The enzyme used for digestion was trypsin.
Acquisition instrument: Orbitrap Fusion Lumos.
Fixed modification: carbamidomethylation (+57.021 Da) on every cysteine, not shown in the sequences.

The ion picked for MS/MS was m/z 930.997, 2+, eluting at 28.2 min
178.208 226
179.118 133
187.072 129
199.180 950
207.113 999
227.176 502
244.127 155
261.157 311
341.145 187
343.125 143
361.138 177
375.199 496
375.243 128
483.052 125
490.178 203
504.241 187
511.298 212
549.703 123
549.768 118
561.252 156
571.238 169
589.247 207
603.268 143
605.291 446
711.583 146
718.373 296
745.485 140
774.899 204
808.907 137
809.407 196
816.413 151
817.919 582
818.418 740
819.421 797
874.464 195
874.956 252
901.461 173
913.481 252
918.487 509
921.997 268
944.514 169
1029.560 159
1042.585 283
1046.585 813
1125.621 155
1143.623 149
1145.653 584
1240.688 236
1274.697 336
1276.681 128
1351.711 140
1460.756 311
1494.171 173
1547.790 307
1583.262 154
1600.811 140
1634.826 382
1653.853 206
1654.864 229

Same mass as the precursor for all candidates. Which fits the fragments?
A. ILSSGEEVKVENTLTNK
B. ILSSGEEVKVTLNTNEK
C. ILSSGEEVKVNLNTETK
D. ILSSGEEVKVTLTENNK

Option D, ILSSGEEVKVTLTENNK. Matched b and y ions by option: 13 for A, 15 for B, 12 for C and 18 for D.

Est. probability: 99%
Peak annotations:
internal GE	187.072
a2	199.180
b2	227.176
y2-NH3	244.127
y2	261.157
internal SSGE	361.138
y3	375.199
y4	504.241
y5	605.291
y6	718.373
y15-H2O++	808.907
y15-NH3++	809.407
y15++	817.919
y15++ isotope	818.418
y7	819.421
y16++	874.464
y8-NH3	901.461
y8	918.487
parent-H2O++	921.997
y9-NH3	1029.560
b10	1042.585
y9	1046.585
b11-H2O	1125.621
b11	1143.623
y10	1145.653
y11	1274.697
y13	1460.756
y14	1547.790
y15	1634.826